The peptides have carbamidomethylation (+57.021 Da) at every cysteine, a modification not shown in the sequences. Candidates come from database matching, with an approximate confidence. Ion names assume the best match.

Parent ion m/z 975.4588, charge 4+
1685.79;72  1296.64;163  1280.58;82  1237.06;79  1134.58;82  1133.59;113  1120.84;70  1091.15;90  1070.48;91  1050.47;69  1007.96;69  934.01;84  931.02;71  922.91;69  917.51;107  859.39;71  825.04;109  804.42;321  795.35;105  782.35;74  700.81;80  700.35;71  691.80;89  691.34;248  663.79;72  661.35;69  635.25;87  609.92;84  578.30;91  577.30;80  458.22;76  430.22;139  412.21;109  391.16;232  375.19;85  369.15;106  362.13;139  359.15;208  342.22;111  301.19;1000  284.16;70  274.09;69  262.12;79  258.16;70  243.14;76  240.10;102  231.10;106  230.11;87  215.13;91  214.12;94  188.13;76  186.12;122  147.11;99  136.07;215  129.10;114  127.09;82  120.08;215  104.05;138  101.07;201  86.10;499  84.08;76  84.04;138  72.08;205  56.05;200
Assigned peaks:
- y1 +K, 147.11
- y3 +PG, 301.19
- y4 +E, 430.22
- y5 +F, 577.30
- y6 +N, 691.34
- y7 +I, 804.42
- y8 +L, 917.51
- y10 +DT, 1133.59
- y11 +Y, 1296.64
- b4, 369.15
- b8, 795.35
- b10 +FQ, 1070.48
- b13++ +NDT, 700.81
- b19++, 1007.96
- y1-H2O, 129.10
- y2-H2O, 186.12
- y3-NH3, 284.16
- y4-H2O, 412.21
- b13-H2O++, 691.80
- internal TE, 231.10
- internal AK(carb), 243.14
- internal NF, 262.12
- internal TEQ, 359.15
- internal DFQ, 391.16
- imm V, 72.08
- imm K-NH3, 84.08
- imm L/I, 86.10
- imm Q, 101.07
- imm M, 104.05
- imm F, 120.08
- imm Y, 136.07
Peptide call: GSHSPTLDFQNDTSGEVAK(carb)VTEQMYDTLINFEPGK, weak, 40%

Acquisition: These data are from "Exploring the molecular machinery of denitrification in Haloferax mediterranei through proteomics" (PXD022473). The sample was sourced from Haloferax mediterranei ATCC 33500. Sample details: strain: R-4 (ATCC 33500); material: membrane fraction (detergent micelles); genotype: wild type; treatment: anaerobic with 50 mM nitrate (denitrifying); time: 6 days anaerobic incubation; medium: 20% salt water with 0.5% yeast extract; extract: Triton X-100 solubilised membrane proteins; method: reversed-phase peptide LC, positive ESI QTOF, Auto MS/MS. The proteins underwent trypsin digestion. Note that fragmentation was by CID.